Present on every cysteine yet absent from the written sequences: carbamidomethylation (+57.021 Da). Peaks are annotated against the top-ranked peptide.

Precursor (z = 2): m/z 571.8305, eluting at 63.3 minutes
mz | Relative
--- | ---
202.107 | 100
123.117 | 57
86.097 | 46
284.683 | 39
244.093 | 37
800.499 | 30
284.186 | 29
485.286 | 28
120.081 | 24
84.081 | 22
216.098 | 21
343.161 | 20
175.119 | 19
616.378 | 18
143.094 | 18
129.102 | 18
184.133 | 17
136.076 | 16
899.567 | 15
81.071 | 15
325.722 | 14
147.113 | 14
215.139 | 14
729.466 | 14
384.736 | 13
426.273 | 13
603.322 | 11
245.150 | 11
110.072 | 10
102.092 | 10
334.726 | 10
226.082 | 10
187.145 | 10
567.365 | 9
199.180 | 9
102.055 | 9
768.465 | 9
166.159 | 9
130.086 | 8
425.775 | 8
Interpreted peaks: 86.10 = imm(L/I), 102.06 = imm(E), 175.12 = y1, 216.10 = a2, 226.08 = b2-H2O, 244.09 = b2, 343.16 = b3, 426.27 = internal-AILQ, 485.29 = y4-H2O, 616.38 = y5, 729.47 = y6, 800.50 = y7, 899.57 = y8
Putative peptide: NEVAILQSLR
Conf.: 99%
Theoretical neutral mass: 1141.6455 Da | Precursor mass error: +0.8 ppm | Cleavages seen: 5 of 9 | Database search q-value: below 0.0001 | Protein: Serine/threonine-protein kinase D2 (Prkd2, Q8BZ03) | Precursor neutral mass: 1141.646 Da | Stretches of unproven order: N1-E2, L6-L9

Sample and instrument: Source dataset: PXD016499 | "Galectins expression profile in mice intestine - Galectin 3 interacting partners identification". The origin of the sample is Mus musculus. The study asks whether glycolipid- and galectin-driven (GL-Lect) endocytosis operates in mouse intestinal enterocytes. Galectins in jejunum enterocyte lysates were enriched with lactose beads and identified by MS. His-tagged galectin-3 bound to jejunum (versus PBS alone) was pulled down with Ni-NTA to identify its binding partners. Proteins were proteolysed with trypsin. Frag. method: HCD.